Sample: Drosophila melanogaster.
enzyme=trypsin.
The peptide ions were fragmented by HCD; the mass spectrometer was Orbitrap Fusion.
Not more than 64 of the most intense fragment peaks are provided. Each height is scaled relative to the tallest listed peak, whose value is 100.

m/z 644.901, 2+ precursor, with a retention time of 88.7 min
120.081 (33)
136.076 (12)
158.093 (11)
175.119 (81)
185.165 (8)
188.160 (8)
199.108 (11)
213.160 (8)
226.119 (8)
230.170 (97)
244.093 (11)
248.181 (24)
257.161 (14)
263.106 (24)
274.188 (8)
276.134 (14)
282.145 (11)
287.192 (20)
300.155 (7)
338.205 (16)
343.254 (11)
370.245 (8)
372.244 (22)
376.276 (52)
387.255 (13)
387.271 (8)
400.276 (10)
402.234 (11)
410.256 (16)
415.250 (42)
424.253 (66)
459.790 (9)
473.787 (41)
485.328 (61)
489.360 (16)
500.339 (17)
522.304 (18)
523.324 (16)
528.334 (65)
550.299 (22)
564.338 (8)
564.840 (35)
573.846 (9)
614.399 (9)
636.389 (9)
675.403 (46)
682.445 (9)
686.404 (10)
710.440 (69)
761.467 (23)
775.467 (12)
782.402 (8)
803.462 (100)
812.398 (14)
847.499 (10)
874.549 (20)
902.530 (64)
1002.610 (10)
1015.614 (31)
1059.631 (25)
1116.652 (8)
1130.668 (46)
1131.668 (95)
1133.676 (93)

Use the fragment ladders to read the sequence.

Given a precursor m/z of 644.901 and a charge of 2+, the neutral mass equals 1287.787 Da.

y series, read from the C-terminus, beginning at water plus a proton (19.018):
y1 175.119: +156.101 = R
y2 274.188: +99.069 = V
y3 387.271: +113.083 = L/I
y5 614.399: +227.128 = a gap consistent with A + R, or L/I + N, or Q + V
y6 761.467: +147.068 = F
y7 874.549: +113.082 = L/I
y8 1002.610: +128.061 = Q
How far from the last y ion to MH+? 286.18 = G with the terminal +229.16

With a proton (1.007) as the starting point, the b ladder from the N-terminus reads:
b1 287.192: +286.185 = G with the terminal +229.16
b2 415.250: +128.058 = Q
b3 528.334: +113.084 = L/I
b4 675.403: +147.069 = F
b5 803.462: +128.059 = Q
b6 902.530: +99.068 = V
b7 1015.614: +113.084 = L/I
Gap from the last b ion to MH+ - H2O: 255.17 = a gap consistent with R + V

The spectrum matches (tmt)-GQIFQVLVR, whose calculated mass is 1287.787 Da. Caveat: nothing in these steps tells L from I.

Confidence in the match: 99%
Peak assignments:
120.081: Imm-F
158.093: y1-17
175.119: y1
230.170: cleaved tag
257.161: y2-17
274.188: y2
287.192: b1
370.245: y3-17
387.255: a2
387.271: y3
415.250: b2
500.339: a3
528.334: b3
614.399: y5
636.389: precursor-17^2+
675.403: b4
761.467: y6
775.467: a5
803.462: b5
874.549: y7
902.530: b6
1002.610: y8
1015.614: b7